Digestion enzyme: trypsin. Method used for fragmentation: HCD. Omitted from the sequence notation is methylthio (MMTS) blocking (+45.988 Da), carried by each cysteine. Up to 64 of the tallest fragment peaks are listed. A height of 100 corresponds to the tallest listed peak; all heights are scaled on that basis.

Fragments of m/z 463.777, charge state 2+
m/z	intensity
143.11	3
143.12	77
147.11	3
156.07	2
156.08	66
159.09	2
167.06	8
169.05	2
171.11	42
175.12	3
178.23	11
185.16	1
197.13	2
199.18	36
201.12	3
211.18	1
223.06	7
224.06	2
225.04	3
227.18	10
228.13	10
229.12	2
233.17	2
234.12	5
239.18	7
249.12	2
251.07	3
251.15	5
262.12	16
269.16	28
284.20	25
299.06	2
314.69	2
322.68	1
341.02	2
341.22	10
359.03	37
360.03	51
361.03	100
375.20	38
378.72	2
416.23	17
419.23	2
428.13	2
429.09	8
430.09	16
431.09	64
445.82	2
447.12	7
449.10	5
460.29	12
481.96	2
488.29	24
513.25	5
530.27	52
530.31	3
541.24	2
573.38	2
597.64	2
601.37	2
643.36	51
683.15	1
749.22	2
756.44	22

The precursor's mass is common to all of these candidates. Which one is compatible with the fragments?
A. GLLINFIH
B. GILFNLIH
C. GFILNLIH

Result: A, GLLINFIH. Matches among the b and y ions: 9 for A, 7 for B and 2 for C.

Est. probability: 0.99
Matched peaks: 143.12 a2 | 156.08 y1 | 171.11 b2 | 199.18 int. LL-CO | 227.18 int. LL | 228.13 int. IN | 234.12 int. NF-CO | 251.15 y2-H2O | 262.12 int. NF | 269.16 y2 | 284.20 b3 | 341.22 int. LIN | 375.20 int. INF | 378.72 y6++ | 416.23 y3 | 488.29 int. LINF | 513.25 y4-NH3 | 530.27 y4 | 643.36 y5 | 756.44 y6